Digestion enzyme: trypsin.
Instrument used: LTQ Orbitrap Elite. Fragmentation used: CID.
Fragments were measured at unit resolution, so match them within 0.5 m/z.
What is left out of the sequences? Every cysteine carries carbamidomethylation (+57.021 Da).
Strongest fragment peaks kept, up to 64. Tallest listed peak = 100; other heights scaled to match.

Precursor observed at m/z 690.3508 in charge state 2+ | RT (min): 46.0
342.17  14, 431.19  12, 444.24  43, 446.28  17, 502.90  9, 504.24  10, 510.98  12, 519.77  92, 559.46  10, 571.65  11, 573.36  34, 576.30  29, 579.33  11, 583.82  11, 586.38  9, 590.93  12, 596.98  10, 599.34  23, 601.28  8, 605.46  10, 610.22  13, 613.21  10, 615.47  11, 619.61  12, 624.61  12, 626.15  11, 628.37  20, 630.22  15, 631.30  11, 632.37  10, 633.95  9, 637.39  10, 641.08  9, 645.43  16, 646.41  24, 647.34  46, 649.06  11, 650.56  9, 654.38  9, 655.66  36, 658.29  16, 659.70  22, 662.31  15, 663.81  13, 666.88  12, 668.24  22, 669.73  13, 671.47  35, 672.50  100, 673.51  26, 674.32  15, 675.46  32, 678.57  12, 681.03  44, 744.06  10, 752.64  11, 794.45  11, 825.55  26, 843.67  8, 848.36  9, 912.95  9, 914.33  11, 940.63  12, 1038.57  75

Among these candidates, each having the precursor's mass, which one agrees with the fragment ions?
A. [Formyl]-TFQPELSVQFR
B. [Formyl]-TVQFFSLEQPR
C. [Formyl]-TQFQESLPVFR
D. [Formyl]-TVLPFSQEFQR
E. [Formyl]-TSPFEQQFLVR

Choice D, [Formyl]-TVLPFSQEFQR. Number of matched b and y ions: 3 for A, 3 for B, 3 for C, 9 for D and 2 for E.

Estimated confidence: 85%
What each peak is: 342.17 [b3]; 519.77 [y8 2+]; 579.33 [y4]; 586.38 [b5]; 681.03 [p-H2O 2+]; 794.45 [y6]; 1038.57 [y8]